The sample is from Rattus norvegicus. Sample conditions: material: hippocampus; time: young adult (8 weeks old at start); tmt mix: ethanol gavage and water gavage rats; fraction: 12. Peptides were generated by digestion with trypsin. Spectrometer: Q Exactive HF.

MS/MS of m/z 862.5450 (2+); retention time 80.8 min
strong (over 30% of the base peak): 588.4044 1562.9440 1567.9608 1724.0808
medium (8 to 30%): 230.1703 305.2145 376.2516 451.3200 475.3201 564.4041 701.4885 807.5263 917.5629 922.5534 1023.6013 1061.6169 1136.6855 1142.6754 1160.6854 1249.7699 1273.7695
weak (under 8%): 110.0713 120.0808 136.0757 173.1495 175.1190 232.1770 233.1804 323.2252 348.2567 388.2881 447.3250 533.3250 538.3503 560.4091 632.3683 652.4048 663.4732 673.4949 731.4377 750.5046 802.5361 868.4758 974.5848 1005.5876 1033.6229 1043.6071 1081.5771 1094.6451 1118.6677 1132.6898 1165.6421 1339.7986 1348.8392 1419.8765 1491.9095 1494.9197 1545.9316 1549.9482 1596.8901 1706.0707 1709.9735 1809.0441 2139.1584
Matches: {"(tmtpro)-AVLITDGSVLK(tmtpro)": "very strong, 99%"}
Modified residues: a TMTpro tag on the N-terminus and a TMTpro tag on K11; Calculated monoisotopic mass: 1723.0741 Da; Precursor mass error: +0.8 ppm; Bonds covered: 10 of 10; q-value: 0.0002; Protein match: Rab proteins geranylgeranyltransferase component A 1 (Chm, P37727); Position in protein: 452-462; Order not fixed by the main ion series: none
Explained peaks:
1724.08 prec
588.40 b3
475.32 b2
807.53 y5
451.32 y1
376.25 b1
701.49 b4
1023.60 y7
917.56 b6
564.40 y2
1136.69 y8
1061.62 b8
1249.77 y9
922.55 y6
1273.77 b10
305.21 cleaved tag
1142.68 b9-H2O
1160.69 b9
1348.84 y10
802.54 b5
663.47 y3
348.26 a1
1043.61 b8-H2O
750.50 y4
974.58 b7
447.33 a2
560.41 a3
673.49 a4
1033.62 a8
1118.67 y8-H2O
1132.69 a9
1005.59 y7-H2O